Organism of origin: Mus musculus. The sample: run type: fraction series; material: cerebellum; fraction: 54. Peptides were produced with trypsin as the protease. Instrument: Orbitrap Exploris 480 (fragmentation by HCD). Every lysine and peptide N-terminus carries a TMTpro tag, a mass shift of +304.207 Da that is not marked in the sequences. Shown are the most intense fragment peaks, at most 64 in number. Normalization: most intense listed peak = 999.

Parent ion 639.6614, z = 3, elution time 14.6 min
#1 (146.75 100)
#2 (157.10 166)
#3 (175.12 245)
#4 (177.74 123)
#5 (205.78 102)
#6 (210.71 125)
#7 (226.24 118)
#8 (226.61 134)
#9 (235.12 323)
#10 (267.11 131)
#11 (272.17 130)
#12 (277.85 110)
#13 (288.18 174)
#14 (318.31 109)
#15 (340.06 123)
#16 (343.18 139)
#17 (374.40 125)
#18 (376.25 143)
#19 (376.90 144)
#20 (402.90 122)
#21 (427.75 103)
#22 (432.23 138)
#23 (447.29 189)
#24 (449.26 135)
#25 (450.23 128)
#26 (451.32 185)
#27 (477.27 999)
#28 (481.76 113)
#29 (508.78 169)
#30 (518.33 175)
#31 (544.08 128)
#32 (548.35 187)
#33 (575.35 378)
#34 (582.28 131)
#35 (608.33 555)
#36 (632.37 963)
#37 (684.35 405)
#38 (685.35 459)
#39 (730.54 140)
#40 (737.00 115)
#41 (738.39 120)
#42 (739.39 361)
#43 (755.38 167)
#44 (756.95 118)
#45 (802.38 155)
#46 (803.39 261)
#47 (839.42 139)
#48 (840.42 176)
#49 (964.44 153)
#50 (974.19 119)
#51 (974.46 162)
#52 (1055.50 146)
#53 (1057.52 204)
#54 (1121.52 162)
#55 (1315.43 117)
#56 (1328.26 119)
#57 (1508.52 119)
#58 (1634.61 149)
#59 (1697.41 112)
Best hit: AAAGGPSQAM[Oxidation]APHTSSR
Certainty: firm, 99%
Modified residues: oxidation on M10; Formula: C72[13C]7H130N24[15N]2O27S; Precursor mass error: +6.7 ppm; Share of listed intensity explained: 24%; Measured neutral mass: 1915.962 Da; Residues the ladder does not order: P6-M10, P12-H13, T14-S16
Peaks accounted for: y1 175.12, y4 450.23, y6 684.35, y7 755.38, b1 376.25, b2 447.29, b3 518.33, b4 575.35, b5 632.37